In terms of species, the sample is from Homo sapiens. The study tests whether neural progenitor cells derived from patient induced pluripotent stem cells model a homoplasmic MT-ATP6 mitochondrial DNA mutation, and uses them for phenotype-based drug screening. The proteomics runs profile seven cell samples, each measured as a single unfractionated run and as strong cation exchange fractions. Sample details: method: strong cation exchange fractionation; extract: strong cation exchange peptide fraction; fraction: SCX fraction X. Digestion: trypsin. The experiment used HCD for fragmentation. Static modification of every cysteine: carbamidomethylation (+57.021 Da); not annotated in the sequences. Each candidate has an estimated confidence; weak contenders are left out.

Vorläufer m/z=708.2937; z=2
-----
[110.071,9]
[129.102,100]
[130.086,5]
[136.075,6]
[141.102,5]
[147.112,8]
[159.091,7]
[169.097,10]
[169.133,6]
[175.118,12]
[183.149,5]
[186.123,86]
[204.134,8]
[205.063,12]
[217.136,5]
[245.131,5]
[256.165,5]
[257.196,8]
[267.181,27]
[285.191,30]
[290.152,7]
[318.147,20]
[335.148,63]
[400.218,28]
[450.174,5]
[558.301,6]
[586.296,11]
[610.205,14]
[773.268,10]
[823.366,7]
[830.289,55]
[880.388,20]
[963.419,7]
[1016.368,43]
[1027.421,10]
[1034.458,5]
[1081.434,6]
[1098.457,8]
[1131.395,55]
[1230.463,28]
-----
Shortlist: {"GKVDWGYCDCR": 0.99}
Chemical formula: C59H86N18O19S2 | Precursor mass error: -2.1 ppm | Share of listed intensity explained: 66% | Bond coverage: 9 of 10 | Source protein: Neurotrypsin (PRSS12, P56730) | Position in protein: 156-166 | Taxon: Homo sapiens | Observed mass: 1414.573 Da
Ions assigned: {"imm Y": 136.075, "imm W": 159.091, "b2-NH3": 169.097, "y1": 175.118, "b2": 186.123, "a3": 257.196, "b3-H2O": 267.181, "b3": 285.191, "y2": 335.148, "b4": 400.218, "y3": 450.174, "a5": 558.301, "b5": 586.296, "y4": 610.205, "y5": 773.268, "y6": 830.289, "y7": 1016.368, "b9": 1081.434, "y8": 1131.395, "y9": 1230.463}